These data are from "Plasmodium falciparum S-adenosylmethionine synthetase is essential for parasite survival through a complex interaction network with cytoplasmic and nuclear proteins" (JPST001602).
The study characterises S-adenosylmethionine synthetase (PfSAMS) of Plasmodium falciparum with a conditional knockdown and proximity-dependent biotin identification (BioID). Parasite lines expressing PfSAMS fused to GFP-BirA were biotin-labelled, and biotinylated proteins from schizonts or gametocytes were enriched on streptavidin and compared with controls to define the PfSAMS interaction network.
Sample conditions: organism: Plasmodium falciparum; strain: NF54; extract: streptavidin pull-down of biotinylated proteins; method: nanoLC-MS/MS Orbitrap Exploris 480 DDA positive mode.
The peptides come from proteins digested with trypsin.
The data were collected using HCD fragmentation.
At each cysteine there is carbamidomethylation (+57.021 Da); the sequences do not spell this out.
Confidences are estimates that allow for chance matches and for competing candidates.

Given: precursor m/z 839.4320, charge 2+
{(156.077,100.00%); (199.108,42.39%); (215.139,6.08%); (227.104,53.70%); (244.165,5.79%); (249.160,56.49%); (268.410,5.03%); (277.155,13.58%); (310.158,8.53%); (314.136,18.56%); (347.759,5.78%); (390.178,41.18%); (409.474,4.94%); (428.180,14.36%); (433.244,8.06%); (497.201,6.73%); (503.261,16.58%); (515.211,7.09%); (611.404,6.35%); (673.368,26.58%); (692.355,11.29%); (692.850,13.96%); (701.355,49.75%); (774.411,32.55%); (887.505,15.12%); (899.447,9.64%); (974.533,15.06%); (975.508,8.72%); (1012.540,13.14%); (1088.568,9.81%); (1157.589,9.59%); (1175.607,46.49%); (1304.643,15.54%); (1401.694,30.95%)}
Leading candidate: LYPESNSLTGLIYAH
Chance of being right: 0.99
Modified residues: none | Elemental formula: C77H116N18O24 | Calculated monoisotopic mass: 1676.8410 Da | Error: +5.0 ppm | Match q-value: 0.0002 | Observed mass: 1676.849 Da
Explained peaks: 156.077 y1; 199.108 int(PE-CO); 215.139 int(LT); 227.104 int(PE); 249.160 a2; 277.155 b2; 314.136 int(PES); 390.178 y3; 428.180 int(PESN); 503.261 y4; 515.211 int(PESNS); 673.368 y6; 692.355 y13-H2O^2; 692.850 y13-NH3^2; 701.355 y13^2; 774.411 y7; 887.505 y8; 974.533 y9; 1088.568 y10; 1157.589 b11-H2O; 1175.607 b11; 1304.643 y12; 1401.694 y13